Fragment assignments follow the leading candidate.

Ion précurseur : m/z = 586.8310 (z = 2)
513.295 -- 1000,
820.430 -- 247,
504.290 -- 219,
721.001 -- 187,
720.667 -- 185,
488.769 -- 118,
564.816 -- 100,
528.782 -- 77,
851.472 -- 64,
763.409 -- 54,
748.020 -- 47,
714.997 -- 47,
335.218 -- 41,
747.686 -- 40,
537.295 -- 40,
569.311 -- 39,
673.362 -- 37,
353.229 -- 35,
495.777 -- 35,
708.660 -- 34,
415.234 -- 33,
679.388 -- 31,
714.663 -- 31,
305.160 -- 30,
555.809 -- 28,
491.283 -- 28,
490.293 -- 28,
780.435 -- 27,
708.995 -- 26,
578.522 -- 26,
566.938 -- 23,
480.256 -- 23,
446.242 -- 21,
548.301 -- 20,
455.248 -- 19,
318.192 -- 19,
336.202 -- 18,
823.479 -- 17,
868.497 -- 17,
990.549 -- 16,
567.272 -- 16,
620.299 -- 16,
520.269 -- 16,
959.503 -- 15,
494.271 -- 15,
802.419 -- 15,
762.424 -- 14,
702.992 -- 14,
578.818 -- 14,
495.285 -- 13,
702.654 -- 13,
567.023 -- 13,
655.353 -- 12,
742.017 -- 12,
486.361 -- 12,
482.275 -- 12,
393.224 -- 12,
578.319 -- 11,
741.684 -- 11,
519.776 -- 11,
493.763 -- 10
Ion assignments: y3 +ARF 393.224, y4 +T 494.271, y7 +PTA 763.409, y8 +G 820.430, y9++ +R 488.769, y10++ +P 537.295, b3 +VPR 353.229, b7 679.388, b8 +T 780.435, b9 +A 851.472, b10++ +R 504.290, y2-NH3 305.160, y8-H2O 802.419, y9-NH3 959.503, y9-NH3++ 480.256, y10-NH3++ 528.782, b3-H2O 335.218, b3-NH3 336.202, b8-H2O 762.424, b10-NH3 990.549, b10-H2O++ 495.285, b10-NH3++ 495.777, a9 823.479, parent-NH3++ 578.319, parent-NH3++ iso1 578.818
Proposed peptide: VPRGPTATARF
Match confidence: 99%
Chemical formula: C52H85N17O14; Calculated monoisotopic mass: 1171.6462 Da; Precursor error: +1.1 ppm; Backbone bonds with an ion: 8 of 10; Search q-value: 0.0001; From protein: Heat shock protein beta-8 (HSPB8, Q9UJY1); Protein positions: 69-79; Taxon: Homo sapiens; Neutral mass: 1171.647 Da

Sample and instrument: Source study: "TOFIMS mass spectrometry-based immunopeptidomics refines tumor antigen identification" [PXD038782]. Origin (species): Homo sapiens. The study implements ion mobility timsTOF mass spectrometry for immunopeptidomics of HLA-presented peptides and compares it with orbitrap-based immunopeptidomics on benign and malignant primary samples of solid tissue and hematological origin. Benign tissue immunopeptidomes were used to build reference databases and to identify tumor antigens. Experimental condition: extract: HLA ligand immunoaffinity purification; method: Orbitrap Fusion Lumos DDA. Digestion enzyme: none used. Tandem mass spectra were obtained by CID.